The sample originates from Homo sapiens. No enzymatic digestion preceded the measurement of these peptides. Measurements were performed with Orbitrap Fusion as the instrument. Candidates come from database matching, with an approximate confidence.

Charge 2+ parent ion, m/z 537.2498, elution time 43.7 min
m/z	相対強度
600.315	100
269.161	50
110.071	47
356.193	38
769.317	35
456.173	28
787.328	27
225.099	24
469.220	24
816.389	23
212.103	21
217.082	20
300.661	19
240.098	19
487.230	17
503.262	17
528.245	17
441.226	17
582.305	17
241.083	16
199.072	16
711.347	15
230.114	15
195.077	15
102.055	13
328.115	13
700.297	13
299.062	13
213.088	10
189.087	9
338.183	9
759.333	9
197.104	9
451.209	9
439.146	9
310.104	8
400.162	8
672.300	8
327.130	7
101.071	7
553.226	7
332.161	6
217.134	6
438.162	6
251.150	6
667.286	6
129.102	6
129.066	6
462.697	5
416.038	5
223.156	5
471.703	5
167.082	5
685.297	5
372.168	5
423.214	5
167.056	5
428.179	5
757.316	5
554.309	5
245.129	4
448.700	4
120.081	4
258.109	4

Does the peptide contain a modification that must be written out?
Negative.

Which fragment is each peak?
269.161: y2 +HI
356.193: y3 +S
503.262: y4 +F
600.315: y5 +P
300.661: y5^2+
816.389: y7 +SE
258.109: b2 +QE
471.703: b8^2+
251.150: y2-18
338.183: y3-18
582.305: y5-18
711.347: y6-18
240.098: b2-18
241.083: b2-17
327.130: b3-18
328.115: b3-17
456.173: b4-18
553.226: b5-18
700.297: b6-18
787.328: b7-18
462.697: b8-18^2+
101.071: a1
230.114: a2
528.245: parent-18^2+
189.087: internal-ES-28
197.104: internal-SH-28
199.072: internal-ES-18
217.082: internal-ES
217.134: internal-PF-28
225.099: internal-SH
245.129: internal-PF
332.161: internal-PFS
372.168: internal-FSH
469.220: internal-PFSH
102.055: imm. E
110.071: imm. H
120.081: imm. F

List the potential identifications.
1. QESEPFSHI, probability 99%

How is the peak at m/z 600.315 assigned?
mz=600.315; ion=y5; description=the last 5 residues (PFSHI), charge 1+

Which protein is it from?
Condensin complex subunit 1 (NCAPD2, Q15021), residues 544 to 552.